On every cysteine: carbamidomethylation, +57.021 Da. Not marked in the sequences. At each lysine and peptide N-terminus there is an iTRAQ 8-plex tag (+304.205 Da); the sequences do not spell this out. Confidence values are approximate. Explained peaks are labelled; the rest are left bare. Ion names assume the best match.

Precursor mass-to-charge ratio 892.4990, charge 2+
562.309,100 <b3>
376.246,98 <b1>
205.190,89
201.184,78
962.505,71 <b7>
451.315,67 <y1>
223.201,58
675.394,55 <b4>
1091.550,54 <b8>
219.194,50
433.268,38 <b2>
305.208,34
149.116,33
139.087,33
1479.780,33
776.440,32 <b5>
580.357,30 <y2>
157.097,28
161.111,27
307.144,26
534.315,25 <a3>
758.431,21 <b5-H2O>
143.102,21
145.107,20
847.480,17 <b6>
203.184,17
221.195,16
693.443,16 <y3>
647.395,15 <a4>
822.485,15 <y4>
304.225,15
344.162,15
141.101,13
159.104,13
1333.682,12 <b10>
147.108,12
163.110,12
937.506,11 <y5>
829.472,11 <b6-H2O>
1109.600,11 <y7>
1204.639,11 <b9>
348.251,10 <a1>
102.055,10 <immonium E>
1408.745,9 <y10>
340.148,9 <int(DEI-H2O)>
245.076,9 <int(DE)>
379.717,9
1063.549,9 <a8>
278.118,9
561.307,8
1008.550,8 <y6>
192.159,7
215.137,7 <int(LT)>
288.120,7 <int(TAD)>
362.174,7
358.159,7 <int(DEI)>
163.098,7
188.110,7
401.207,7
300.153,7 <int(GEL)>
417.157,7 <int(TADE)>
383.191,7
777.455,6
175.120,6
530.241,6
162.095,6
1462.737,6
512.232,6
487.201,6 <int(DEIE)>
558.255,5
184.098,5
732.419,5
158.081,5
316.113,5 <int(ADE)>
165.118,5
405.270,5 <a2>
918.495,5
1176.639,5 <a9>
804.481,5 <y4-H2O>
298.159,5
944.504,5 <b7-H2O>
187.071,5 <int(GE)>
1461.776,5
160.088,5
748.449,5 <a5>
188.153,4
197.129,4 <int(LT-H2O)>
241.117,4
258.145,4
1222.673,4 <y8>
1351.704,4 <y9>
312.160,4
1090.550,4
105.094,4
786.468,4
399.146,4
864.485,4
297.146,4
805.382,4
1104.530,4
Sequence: AGELTADEIEK [confident]
Calculated monoisotopic mass: 1782.9825 Da
Error: +0.5 ppm
Explained intensity: 51%
Measured neutral mass: 1782.983 Da
Order taken from the database: none

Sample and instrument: In terms of species, the sample is from Phaeodactylum tricornutum. enzyme=trypsin. The measurements were made on LTQ Orbitrap Velos.